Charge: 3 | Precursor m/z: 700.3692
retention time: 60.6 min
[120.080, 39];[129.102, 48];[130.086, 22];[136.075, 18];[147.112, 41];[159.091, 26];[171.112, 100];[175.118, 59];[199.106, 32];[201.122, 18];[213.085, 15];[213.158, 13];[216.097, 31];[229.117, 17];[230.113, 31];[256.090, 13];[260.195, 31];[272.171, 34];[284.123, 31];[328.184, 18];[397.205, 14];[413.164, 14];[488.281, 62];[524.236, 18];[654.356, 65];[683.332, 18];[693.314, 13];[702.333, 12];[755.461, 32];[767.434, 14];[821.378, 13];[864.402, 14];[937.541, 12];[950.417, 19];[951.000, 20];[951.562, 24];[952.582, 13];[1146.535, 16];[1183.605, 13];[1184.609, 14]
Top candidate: TPPDTELHQEPVPADLVLK [tentative, 60%]
Observed mass: 2098.086 Da
Peaks accounted for: y1-H2O at 129.102, y1-NH3 at 130.086, y1 at 147.112, a2 at 171.112, b2 at 199.106, y2 at 260.195, PAD internal at 284.123, DLV internal at 328.184, PADL internal at 397.205, PDTELH internal at 693.314, y7 at 755.461, y17^2+ at 951.000

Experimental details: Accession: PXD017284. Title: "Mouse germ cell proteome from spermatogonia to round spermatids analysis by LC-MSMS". The sample analysed here came from Mus musculus. The sample: material: male germ cells; fraction: fraction 1. Peptides were generated by digestion with trypsin. Recorded with HCD fragmentation (instrument: Q Exactive HF).